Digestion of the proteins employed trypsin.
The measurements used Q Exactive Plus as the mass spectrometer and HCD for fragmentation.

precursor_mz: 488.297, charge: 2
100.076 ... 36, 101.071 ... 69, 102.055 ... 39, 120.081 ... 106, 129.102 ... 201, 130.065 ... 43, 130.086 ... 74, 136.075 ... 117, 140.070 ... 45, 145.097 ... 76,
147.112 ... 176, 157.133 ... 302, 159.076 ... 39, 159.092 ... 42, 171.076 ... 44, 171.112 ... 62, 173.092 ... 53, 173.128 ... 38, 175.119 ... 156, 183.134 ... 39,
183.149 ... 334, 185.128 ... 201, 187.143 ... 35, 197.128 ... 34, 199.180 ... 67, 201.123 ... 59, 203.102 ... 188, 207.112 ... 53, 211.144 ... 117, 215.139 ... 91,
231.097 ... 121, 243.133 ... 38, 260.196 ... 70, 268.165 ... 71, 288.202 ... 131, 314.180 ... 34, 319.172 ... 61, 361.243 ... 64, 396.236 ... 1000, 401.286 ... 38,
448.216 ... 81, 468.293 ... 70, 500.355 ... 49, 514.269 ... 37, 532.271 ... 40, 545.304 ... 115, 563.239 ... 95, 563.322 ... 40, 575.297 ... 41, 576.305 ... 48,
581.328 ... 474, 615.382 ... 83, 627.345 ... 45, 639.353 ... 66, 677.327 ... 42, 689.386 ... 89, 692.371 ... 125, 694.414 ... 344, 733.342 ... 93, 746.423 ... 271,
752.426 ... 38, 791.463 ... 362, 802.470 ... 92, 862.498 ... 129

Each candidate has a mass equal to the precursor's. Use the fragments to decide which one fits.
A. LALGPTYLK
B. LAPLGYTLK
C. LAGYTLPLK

Answer: B

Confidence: high
What each peak is: 396.236 -> y7++; 581.328 -> y5; 791.463 -> y7; 694.414 -> y6; 183.149 -> internal PL-CO; 157.133 -> a2; 129.102 -> y1-H2O; 185.128 -> b2; 147.112 -> y1; 862.498 -> y8; 211.144 -> internal PL; 136.075 -> imm(Y); 215.139 -> internal TL; 130.086 -> y1-NH3; 268.165 -> internal PLG; 260.196 -> y2; 361.243 -> y3; 171.112 -> internal LG; 532.271 -> internal PLGYT; 563.322 -> y5-H2O; 187.143 -> internal TL-CO; 197.128 -> internal TL-H2O